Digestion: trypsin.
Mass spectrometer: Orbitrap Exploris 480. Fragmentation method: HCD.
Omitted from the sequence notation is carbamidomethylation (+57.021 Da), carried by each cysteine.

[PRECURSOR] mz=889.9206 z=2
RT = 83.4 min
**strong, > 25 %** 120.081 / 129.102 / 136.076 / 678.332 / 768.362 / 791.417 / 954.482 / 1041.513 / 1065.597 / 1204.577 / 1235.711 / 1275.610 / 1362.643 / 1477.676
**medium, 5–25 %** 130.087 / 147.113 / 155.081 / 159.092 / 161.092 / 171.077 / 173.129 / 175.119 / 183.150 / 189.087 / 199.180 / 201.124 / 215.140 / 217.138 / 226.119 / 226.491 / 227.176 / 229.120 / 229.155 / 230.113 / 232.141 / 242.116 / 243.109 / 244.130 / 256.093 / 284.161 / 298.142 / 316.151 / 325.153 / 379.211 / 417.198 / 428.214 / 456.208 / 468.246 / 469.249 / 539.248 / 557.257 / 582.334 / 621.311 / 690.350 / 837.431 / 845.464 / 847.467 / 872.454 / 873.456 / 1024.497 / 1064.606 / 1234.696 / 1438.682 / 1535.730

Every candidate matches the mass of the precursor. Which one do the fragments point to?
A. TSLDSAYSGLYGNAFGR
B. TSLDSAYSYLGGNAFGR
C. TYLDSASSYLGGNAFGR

Candidate B. b and y ions matched in the spectrum: 12 for A, 14 for B and 8 for C.

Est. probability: 99%
Annotation: y1 (175.119), y2 (232.141), y3 (379.211), y6 (621.311), y7 (678.332), y8 (791.417), y9 (954.482), y10 (1041.513), y11 (1204.577), y12 (1275.610), y13 (1362.643), y14 (1477.676), b2 (189.087), b4 (417.198), b2-H2O (171.077), b3-H2O (284.161), b6-H2O (557.257), a2 (161.092), internal-SL-CO (173.129), internal-SL (201.124), internal-LD (229.120), internal-GNA (243.109), internal-SLD-H2O (298.142), internal-SLD (316.151), F immonium (120.081), Y immonium (136.076)